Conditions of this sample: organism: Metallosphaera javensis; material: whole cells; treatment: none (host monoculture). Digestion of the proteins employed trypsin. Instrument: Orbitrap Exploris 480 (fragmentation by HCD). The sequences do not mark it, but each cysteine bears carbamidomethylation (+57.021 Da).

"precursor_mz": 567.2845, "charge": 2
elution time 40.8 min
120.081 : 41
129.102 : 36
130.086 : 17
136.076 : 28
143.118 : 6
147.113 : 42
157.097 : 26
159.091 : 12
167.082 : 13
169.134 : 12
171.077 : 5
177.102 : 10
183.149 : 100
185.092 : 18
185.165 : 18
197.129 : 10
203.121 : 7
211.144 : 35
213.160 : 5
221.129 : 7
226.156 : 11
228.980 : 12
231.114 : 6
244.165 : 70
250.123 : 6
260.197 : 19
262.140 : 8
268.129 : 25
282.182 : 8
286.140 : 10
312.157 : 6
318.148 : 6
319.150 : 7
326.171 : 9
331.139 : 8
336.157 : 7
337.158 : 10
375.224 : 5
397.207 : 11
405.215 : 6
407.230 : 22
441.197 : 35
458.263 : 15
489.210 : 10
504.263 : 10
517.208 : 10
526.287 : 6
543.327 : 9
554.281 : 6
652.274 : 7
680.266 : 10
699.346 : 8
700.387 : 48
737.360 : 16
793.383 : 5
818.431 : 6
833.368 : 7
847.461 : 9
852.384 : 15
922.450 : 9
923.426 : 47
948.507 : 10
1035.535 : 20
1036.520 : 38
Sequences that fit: {"PLADSGWYPK": 0.99}
Mods: none
Formula: C54H76N12O15
Calculated monoisotopic mass: 1132.5553 Da
Precursor mass error: -0.8 ppm
Explained intensity: 48%
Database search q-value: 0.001
Order not fixed by the main ion series: S5-W7
Identified fragments:
120.081 : 41 = unknown
129.102 : 36 = y1-H2O
130.086 : 17 = y1-NH3
136.076 : 28 = imm(Y)
143.118 : 6 = unknown
147.113 : 42 = y1
157.097 : 26 = unknown
159.091 : 12 = imm(W)
167.082 : 13 = unknown
169.134 : 12 = unknown
171.077 : 5 = unknown
177.102 : 10 = unknown
183.149 : 100 = a2
185.092 : 18 = unknown
185.165 : 18 = unknown
197.129 : 10 = unknown
203.121 : 7 = unknown
211.144 : 35 = b2
213.160 : 5 = unknown
221.129 : 7 = unknown
226.156 : 11 = y2-H2O
228.980 : 12 = unknown
231.114 : 6 = unknown
244.165 : 70 = y2
250.123 : 6 = unknown
260.197 : 19 = unknown
262.140 : 8 = unknown
268.129 : 25 = unknown
282.182 : 8 = b3
286.140 : 10 = unknown
312.157 : 6 = unknown
318.148 : 6 = unknown
319.150 : 7 = unknown
326.171 : 9 = unknown
331.139 : 8 = int. SGW
336.157 : 7 = unknown
337.158 : 10 = unknown
375.224 : 5 = unknown
397.207 : 11 = b4
405.215 : 6 = unknown
407.230 : 22 = y3
441.197 : 35 = unknown
458.263 : 15 = unknown
489.210 : 10 = unknown
504.263 : 10 = unknown
517.208 : 10 = unknown
526.287 : 6 = unknown
543.327 : 9 = unknown
554.281 : 6 = unknown
652.274 : 7 = unknown
680.266 : 10 = unknown
699.346 : 8 = unknown
700.387 : 48 = unknown
737.360 : 16 = y6
793.383 : 5 = unknown
818.431 : 6 = unknown
833.368 : 7 = unknown
847.461 : 9 = unknown
852.384 : 15 = y7
922.450 : 9 = unknown
923.426 : 47 = y8
948.507 : 10 = unknown
1035.535 : 20 = unknown
1036.520 : 38 = y9